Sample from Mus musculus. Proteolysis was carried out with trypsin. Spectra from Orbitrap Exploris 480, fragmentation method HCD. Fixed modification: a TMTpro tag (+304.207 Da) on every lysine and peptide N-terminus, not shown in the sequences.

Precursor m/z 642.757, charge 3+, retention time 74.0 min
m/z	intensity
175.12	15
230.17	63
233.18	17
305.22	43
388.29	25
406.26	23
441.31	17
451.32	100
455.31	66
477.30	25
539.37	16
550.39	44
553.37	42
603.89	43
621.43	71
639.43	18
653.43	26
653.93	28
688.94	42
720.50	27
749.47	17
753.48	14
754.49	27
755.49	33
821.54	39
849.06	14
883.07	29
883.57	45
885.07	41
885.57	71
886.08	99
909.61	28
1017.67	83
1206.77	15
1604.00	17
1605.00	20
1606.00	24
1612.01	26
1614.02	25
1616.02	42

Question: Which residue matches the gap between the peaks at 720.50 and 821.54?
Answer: The residue matching the gap of 101.04 is threonine (T), residue mass 101.05.

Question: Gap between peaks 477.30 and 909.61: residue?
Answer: The distance between the peaks is 432.31, which fits the residue mass of lysine (K) with a TMTpro tag, 432.30.

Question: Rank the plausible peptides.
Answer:
1) TAKPVTVAVK [99%]

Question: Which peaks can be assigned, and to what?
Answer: 451.32 is y(1), 550.39 is y(2), 621.43 is y(3), 720.50 is y(4), 821.54 is y(5), 1017.67 is y(7), 406.26 is b(1), 477.30 is b(2), 909.61 is b(3), 455.31 is b(3) 2+, 553.37 is b(5) 2+, 1206.77 is b(6), 603.89 is b(6) 2+, 653.43 is b(7) 2+, 688.94 is b(8) 2+, 305.22 is tag ion, 653.93 is b(7) 2+ isotope

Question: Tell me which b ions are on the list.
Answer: b1, b2, b3, b5, b6, b7 and b8.

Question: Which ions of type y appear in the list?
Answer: y1, y2, y3, y4, y5 and y7.

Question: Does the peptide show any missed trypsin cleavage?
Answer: Missed sites: 0.